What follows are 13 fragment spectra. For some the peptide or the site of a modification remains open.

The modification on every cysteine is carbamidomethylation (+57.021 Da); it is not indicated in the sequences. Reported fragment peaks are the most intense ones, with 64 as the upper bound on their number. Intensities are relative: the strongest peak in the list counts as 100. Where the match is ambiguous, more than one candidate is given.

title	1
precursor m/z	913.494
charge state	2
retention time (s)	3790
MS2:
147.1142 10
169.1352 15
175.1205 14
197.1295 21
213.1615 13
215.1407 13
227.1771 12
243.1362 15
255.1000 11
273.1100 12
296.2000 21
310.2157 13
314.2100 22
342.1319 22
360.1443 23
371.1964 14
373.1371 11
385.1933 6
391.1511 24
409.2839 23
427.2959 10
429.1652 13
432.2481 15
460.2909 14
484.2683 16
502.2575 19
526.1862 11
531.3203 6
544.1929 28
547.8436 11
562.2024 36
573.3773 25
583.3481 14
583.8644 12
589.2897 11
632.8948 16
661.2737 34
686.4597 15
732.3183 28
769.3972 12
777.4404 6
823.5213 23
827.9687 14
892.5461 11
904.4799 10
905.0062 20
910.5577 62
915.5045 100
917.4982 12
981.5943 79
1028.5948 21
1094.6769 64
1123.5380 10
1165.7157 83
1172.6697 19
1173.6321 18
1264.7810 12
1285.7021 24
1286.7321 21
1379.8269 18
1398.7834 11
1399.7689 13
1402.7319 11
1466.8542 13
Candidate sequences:
  [+42.0106]-ETSSDVALASHILTALR [firm, 99%]
Interpreted peaks: 175.1205 [y1]; 460.2909 [y4]; 573.3773 [y5]; 686.4597 [y6]; 823.5213 [y7]; 910.5577 [y8]; 981.5943 [y9]; 1094.6769 [y10]; 547.8436 [y10++]; 1165.7157 [y11]; 1264.7810 [y12]; 632.8948 [y12++]; 1379.8269 [y13]; 1466.8542 [y14]; 777.4404 [y15++]; 827.9687 [y16++]; 273.1100 [b2]; 360.1443 [b3]; 562.2024 [b5]; 661.2737 [b6]; 732.3183 [b7]; 892.5461 [y8-H2O]; 255.1000 [b2-H2O]; 342.1319 [b3-H2O]; 429.1652 [b4-H2O]; 544.1929 [b5-H2O]; 904.4799 [parent-H2O++]; 197.1295 [internal-LT-H2O]; 215.1407 [internal-LT]; 227.1771 [internal-IL]; 391.1511 [internal-TSSD]

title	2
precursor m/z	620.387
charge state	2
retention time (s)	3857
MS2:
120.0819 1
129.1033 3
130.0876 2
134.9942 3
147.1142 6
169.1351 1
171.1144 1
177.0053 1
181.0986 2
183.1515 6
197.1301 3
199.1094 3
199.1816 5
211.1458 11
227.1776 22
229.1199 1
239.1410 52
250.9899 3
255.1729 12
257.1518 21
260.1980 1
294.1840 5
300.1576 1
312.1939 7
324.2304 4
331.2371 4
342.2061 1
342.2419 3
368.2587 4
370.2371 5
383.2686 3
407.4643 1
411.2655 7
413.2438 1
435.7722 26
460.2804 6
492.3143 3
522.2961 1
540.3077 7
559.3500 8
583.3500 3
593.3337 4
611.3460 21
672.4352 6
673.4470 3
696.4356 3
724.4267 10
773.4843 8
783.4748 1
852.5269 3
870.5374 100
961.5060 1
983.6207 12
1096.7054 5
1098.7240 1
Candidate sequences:
  [+42.0106]-TIIPTLVEAIK [firm, 99%]
Interpreted peaks: 147.1142 [y1]; 260.1980 [y2]; 331.2371 [y3]; 460.2804 [y4]; 559.3500 [y5]; 672.4352 [y6]; 773.4843 [y7]; 870.5374 [y8]; 435.7722 [y8++]; 983.6207 [y9]; 492.3143 [y9++]; 1096.7054 [y10]; 257.1518 [b2]; 370.2371 [b3]; 129.1033 [y1-H2O]; 130.0876 [y1-NH3]; 852.5269 [y8-H2O]; 239.1410 [b2-H2O]; 342.2419 [a3]; 171.1144 [internal-PT-CO]; 181.0986 [internal-PT-H2O]; 183.1515 [internal-IP-CO]; 199.1094 [internal-PT]; 199.1816 [internal-II-CO]; 211.1458 [internal-IP]; 227.1776 [internal-II]; 229.1199 [internal-VE]; 294.1840 [internal-IPT-H2O]; 300.1576 [internal-VEA]; 312.1939 [internal-IPT]; 324.2304 [internal-IIP]; 342.2061 [internal-LVE]; 411.2655 [internal-PTLV]; 413.2438 [internal-LVEA]; 540.3077 [internal-PTLVE]; 611.3460 [internal-PTLVEA]

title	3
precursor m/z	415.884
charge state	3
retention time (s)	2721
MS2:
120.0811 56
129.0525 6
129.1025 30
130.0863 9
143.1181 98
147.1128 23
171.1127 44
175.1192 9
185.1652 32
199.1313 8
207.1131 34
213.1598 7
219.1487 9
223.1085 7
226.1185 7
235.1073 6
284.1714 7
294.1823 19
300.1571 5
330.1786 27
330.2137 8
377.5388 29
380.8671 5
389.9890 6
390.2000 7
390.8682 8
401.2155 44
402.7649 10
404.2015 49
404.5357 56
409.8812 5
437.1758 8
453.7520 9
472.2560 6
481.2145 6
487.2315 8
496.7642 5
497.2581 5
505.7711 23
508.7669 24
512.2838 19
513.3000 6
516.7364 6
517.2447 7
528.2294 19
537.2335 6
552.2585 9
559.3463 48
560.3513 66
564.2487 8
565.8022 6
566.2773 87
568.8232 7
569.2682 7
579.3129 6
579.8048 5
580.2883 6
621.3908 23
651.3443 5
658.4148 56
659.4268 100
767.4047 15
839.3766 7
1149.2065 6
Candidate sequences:
  NPQFVFDIHK selected as M+1 [good, 90%]
Interpreted peaks: 147.1128 [y1]; 284.1714 [y2]; 199.1313 [y3++]; 512.2838 [y4]; 330.1786 [y5++]; 565.8022 [y9++]; 377.5388 [y9+++]; 487.2315 [b4]; 129.1025 [y1-H2O]; 130.0863 [y1-NH3]; 508.7669 [y8-NH3++]; 569.2682 [b5-NH3]; 120.0811 [imm. F]

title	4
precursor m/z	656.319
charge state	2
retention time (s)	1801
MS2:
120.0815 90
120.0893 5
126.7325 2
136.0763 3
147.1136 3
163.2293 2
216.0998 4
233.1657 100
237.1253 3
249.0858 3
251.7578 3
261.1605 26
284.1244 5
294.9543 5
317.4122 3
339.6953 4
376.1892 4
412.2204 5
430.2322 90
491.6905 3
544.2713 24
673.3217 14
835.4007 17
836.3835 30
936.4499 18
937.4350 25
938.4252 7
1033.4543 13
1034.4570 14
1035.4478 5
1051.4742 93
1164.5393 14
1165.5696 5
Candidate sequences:
  FLNTYQ[+0.9840]NPGEK [tentative, 50%]
  FLN[+0.9840]TYQNPGEK [tentative, 45%]
The fragments leave the site open.
Interpreted peaks (top candidate): 147.1136 [y1]; 430.2322 [y4]; 544.2713 [y5]; 673.3217 [y6]; 836.3835 [y7]; 937.4350 [y8]; 1051.4742 [y9]; 261.1605 [b2]; 412.2204 [y4-H2O]; 1033.4543 [y9-H2O]; 1034.4570 [y9-NH3]; 233.1657 [a2]; 216.0998 [internal-NT]; 284.1244 [internal-PGE]; 120.0815 [imm. F]; 136.0763 [imm. Y]

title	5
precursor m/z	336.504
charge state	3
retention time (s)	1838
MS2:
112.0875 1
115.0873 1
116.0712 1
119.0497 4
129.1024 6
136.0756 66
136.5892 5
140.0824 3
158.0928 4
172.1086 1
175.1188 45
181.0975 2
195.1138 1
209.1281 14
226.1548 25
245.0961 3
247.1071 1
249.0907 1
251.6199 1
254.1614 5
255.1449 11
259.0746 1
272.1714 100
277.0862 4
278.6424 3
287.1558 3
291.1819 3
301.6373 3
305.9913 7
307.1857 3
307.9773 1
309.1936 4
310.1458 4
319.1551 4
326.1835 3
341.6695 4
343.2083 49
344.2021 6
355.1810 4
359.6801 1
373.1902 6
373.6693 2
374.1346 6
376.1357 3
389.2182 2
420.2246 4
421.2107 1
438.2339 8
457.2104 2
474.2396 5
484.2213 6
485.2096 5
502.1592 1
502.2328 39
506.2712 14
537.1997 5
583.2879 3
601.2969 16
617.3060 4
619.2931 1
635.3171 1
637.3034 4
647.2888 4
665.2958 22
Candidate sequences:
  KPM[+15.9949]EYAPR [firm, 99%]
Interpreted peaks: 175.1188 [y1]; 272.1714 [y2]; 136.5892 [y2++]; 343.2083 [y3]; 172.1086 [y3++]; 506.2712 [y4]; 635.3171 [y5]; 226.1548 [b2]; 373.1902 [b3]; 502.2328 [b4]; 251.6199 [b4++]; 665.2958 [b5]; 158.0928 [y1-NH3]; 254.1614 [y2-H2O]; 255.1449 [y2-NH3]; 326.1835 [y3-NH3]; 617.3060 [y5-H2O]; 209.1281 [b2-NH3]; 309.1936 [b3-CH4SO]; 355.1810 [b3-H2O]; 438.2339 [b4-CH4SO]; 484.2213 [b4-H2O]; 485.2096 [b4-NH3]; 601.2969 [b5-CH4SO]; 647.2888 [b5-H2O]; 474.2396 [a4]; 637.3034 [a5]; 245.0961 [internal-PM[+15.9949]]; 249.0907 [internal-M[+15.9949]E-CO]; 259.0746 [internal-M[+15.9949]E-H2O]; 277.0862 [internal-M[+15.9949]E]; 374.1346 [internal-PM[+15.9949]E]; 537.1997 [internal-PM[+15.9949]EY]; 112.0875 [imm. R-NH3]; 136.0756 [imm. Y]

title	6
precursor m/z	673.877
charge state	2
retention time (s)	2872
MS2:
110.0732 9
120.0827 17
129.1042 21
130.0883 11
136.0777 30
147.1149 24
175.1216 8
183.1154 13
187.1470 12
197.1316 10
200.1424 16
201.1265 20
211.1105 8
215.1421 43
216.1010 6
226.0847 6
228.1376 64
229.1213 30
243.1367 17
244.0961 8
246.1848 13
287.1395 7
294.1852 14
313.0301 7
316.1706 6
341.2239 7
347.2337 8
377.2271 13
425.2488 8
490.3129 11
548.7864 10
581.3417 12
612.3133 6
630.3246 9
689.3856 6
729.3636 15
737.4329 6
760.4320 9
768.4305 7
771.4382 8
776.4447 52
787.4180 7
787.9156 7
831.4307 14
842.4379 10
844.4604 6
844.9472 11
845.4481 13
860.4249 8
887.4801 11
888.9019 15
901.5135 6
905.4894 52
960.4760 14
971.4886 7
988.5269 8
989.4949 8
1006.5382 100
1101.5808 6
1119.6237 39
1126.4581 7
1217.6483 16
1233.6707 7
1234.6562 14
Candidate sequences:
  INITETGQLMVK [firm, 99%]
Interpreted peaks: 147.1149 [y1]; 246.1848 [y2]; 377.2271 [y3]; 490.3129 [y4]; 776.4447 [y7]; 905.4894 [y8]; 1006.5382 [y9]; 1119.6237 [y10]; 1233.6707 [y11]; 228.1376 [b2]; 341.2239 [b3]; 1101.5808 [b10]; 129.1042 [y1-H2O]; 130.0883 [y1-NH3]; 887.4801 [y8-H2O]; 988.5269 [y9-H2O]; 211.1105 [b2-NH3]; 425.2488 [b4-NH3]; 200.1424 [a2]; 187.1470 [internal-IT-CO]; 197.1316 [internal-IT-H2O]; 215.1421 [internal-IT]; 287.1395 [internal-TGQ]

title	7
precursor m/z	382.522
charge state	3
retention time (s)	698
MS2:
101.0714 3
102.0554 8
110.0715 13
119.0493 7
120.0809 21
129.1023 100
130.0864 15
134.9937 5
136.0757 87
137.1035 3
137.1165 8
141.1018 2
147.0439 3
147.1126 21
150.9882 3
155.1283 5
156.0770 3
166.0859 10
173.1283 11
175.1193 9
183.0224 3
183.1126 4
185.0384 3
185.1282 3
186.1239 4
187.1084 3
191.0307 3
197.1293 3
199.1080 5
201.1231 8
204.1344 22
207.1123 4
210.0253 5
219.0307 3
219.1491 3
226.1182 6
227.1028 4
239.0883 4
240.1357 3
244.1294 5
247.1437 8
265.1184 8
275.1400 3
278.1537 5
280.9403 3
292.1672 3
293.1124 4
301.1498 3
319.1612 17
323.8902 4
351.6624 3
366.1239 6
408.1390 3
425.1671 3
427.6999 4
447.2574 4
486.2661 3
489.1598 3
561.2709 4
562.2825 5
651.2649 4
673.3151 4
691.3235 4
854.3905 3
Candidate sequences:
  YKYEDKDGK [good, 90%]
Interpreted peaks: 147.1126 [y1]; 204.1344 [y2]; 319.1612 [y3]; 447.2574 [y4]; 562.2825 [y5]; 691.3235 [y6]; 854.3905 [y7]; 427.6999 [y7++]; 292.1672 [b2]; 129.1023 [y1-H2O]; 130.0864 [y1-NH3]; 186.1239 [y2-H2O]; 187.1084 [y2-NH3]; 301.1498 [y3-H2O]; 673.3151 [y6-H2O]; 275.1400 [b2-NH3]; 408.1390 [internal-YED]; 102.0554 [imm. E]; 136.0757 [imm. Y]

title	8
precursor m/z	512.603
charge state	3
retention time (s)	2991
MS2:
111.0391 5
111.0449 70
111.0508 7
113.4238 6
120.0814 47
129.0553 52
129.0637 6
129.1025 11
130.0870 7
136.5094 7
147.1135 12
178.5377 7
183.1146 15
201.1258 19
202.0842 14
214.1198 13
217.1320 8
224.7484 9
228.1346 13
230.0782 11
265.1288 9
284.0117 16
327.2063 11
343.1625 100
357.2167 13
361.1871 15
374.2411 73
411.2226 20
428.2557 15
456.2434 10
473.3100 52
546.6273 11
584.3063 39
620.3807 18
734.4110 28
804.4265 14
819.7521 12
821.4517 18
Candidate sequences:
  LNDLQMSNFVNLK [firm, 99%]
Interpreted peaks: 147.1135 [y1]; 374.2411 [y3]; 473.3100 [y4]; 620.3807 [y5]; 821.4517 [y7]; 228.1346 [b2]; 343.1625 [b3]; 456.2434 [b4]; 584.3063 [b5]; 129.1025 [y1-H2O]; 130.0870 [y1-NH3]; 357.2167 [y3-NH3]; 804.4265 [y7-NH3]; 202.0842 [internal-SN]; 214.1198 [internal-VN]; 230.0782 [internal-ND]; 327.2063 [internal-VNL]; 361.1871 [internal-NFV]; 120.0814 [imm. F]

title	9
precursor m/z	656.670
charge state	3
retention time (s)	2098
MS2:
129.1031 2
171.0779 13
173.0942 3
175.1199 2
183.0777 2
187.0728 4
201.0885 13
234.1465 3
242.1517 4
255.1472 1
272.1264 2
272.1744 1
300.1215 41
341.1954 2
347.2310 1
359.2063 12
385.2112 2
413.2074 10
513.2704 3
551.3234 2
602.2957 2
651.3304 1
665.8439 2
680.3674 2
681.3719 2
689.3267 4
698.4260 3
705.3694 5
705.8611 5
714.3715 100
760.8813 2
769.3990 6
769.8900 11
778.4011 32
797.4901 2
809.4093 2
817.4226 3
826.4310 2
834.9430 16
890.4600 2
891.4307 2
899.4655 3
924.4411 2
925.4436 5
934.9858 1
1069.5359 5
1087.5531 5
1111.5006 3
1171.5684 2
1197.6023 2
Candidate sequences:
  [+42.0106]-GAELQPSRPTSLSQDSPR [firm, 99%]
Interpreted peaks: 175.1199 [y1]; 272.1744 [y2]; 359.2063 [y3]; 602.2957 [y5]; 689.3267 [y6]; 1087.5531 [y10]; 665.8439 [y12++]; 714.3715 [y13++]; 778.4011 [y14++]; 834.9430 [y15++]; 899.4655 [y16++]; 934.9858 [y17++]; 171.0779 [b2]; 300.1215 [b3]; 413.2074 [b4]; 255.1472 [y2-NH3]; 341.1954 [y3-H2O]; 1069.5359 [y10-H2O]; 705.3694 [y13-H2O++]; 705.8611 [y13-NH3++]; 769.3990 [y14-H2O++]; 769.8900 [y14-NH3++]; 826.4310 [y15-NH3++]; 890.4600 [y16-H2O++]; 272.1264 [a3]; 385.2112 [a4]; 173.0942 [internal-AE-CO]; 183.0777 [internal-AE-H2O]; 201.0885 [internal-AE]; 242.1517 [internal-LQ]

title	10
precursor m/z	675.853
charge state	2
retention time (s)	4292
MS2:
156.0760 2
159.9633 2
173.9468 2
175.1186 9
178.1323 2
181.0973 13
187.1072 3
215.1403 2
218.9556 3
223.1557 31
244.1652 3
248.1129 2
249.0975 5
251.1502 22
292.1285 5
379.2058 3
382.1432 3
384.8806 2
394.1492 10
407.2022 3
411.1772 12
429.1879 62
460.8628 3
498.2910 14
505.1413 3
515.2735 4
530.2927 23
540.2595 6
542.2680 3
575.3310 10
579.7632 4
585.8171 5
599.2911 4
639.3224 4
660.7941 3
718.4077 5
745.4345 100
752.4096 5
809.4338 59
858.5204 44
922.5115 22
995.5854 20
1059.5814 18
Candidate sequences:
  YQHIGLVAM[+15.9949]FR [firm, 99%]
Interpreted peaks: 175.1186 [y1]; 540.2595 [y4]; 639.3224 [y5]; 752.4096 [y6]; 809.4338 [y7]; 922.5115 [y8]; 1059.5814 [y9]; 530.2927 [y9++]; 292.1285 [b2]; 429.1879 [b3]; 542.2680 [b4]; 599.2911 [b5]; 575.3310 [y5-CH4SO]; 745.4345 [y7-CH4SO]; 858.5204 [y8-CH4SO]; 498.2910 [y9-CH4SO++]; 411.1772 [b3-H2O]; 223.1557 [internal-HI-CO]; 251.1502 [internal-HI]; 379.2058 [internal-QHI]

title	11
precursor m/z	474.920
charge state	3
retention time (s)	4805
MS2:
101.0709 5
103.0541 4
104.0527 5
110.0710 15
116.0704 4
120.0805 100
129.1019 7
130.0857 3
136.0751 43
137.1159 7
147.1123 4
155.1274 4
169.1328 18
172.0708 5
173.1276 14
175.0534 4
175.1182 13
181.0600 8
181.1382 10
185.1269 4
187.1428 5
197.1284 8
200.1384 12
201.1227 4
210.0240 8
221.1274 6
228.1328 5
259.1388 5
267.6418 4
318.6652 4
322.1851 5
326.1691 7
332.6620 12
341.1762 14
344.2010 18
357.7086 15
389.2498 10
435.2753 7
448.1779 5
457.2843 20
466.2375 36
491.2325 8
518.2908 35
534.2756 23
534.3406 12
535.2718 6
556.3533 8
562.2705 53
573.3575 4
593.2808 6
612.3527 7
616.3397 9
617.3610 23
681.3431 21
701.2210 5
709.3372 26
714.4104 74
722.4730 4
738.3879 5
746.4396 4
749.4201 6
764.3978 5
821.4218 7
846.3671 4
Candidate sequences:
  YRGNAFPVEITR [firm, 99%]
Interpreted peaks: 175.1182 [y1]; 389.2498 [y3]; 518.2908 [y4]; 617.3610 [y5]; 714.4104 [y6]; 357.7086 [y6++]; 491.2325 [b4]; 562.2705 [b5]; 709.3372 [b6]; 259.1388 [y2-NH3]; 534.2756 [a5]; 681.3431 [a6]; 169.1328 [internal-PV-CO]; 172.0708 [internal-GN]; 197.1284 [internal-PV]; 326.1691 [internal-PVE]; 120.0805 [imm. F]; 136.0751 [imm. Y]

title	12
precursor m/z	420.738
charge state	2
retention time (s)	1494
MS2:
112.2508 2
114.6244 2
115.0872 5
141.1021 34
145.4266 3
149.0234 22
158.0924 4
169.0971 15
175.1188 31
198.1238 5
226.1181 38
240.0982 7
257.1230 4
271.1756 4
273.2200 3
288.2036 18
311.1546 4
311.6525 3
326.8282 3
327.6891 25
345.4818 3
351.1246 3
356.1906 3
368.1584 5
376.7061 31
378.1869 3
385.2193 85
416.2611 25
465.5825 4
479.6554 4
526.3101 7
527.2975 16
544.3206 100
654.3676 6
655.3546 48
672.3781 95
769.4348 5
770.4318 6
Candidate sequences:
  APQQQLR [firm, 99%]
Interpreted peaks: 175.1188 [y1]; 288.2036 [y2]; 416.2611 [y3]; 544.3206 [y4]; 672.3781 [y5]; 769.4348 [y6]; 385.2193 [y6++]; 169.0971 [b2]; 158.0924 [y1-NH3]; 271.1756 [y2-NH3]; 526.3101 [y4-H2O]; 527.2975 [y4-NH3]; 655.3546 [y5-NH3]; 376.7061 [y6-NH3++]; 141.1021 [a2]; 198.1238 [internal-PQ-CO]; 226.1181 [internal-PQ]; 257.1230 [internal-QQ]

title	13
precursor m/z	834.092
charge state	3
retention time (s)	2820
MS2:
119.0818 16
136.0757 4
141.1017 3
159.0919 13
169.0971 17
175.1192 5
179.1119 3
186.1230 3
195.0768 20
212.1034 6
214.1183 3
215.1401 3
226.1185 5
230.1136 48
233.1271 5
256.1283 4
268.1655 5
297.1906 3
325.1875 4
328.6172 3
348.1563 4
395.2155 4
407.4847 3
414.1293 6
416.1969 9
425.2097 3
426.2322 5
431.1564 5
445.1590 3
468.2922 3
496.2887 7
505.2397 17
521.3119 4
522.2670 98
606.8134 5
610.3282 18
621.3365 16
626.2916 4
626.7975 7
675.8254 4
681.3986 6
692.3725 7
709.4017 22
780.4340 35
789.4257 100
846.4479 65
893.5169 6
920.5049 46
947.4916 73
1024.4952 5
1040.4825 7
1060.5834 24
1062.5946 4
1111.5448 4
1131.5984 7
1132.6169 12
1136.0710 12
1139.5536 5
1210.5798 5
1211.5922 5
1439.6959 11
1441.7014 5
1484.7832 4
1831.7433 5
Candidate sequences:
  TQWEDPRLENVAITGPAVPYSR selected as M+1 [good, 90%]
Interpreted peaks: 175.1192 [y1]; 425.2097 [y3]; 522.2670 [y4]; 621.3365 [y5]; 692.3725 [y6]; 789.4257 [y7]; 395.2155 [y7++]; 846.4479 [y8]; 947.4916 [y9]; 1060.5834 [y10]; 920.5049 [y17++]; 230.1136 [b2]; 416.1969 [b3]; 1439.6959 [b12]; 505.2397 [y4-NH3]; 212.1034 [b2-H2O]; 626.2916 [b10-H2O++]; 675.8254 [b11-H2O++]; 141.1017 [internal-PA-CO]; 169.0971 [internal-PA]; 186.1230 [internal-NV-CO]; 214.1183 [internal-NV]; 215.1401 [internal-IT]; 226.1185 [internal-GPA]; 256.1283 [internal-TGP]; 268.1655 [internal-PAV]; 325.1875 [internal-GPAV]; 348.1563 [internal-PYS]; 431.1564 [internal-WED]; 496.2887 [internal-PRLE]; 610.3282 [internal-PRLEN]; 709.4017 [internal-PRLENV]; 136.0757 [imm. Y]; 159.0919 [imm. W]; 626.7975 [b10-H2O++ iso1]

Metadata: Sample origin: Homo sapiens. Peptides were produced with trypsin as the protease. MS2 fragmentation method: HCD.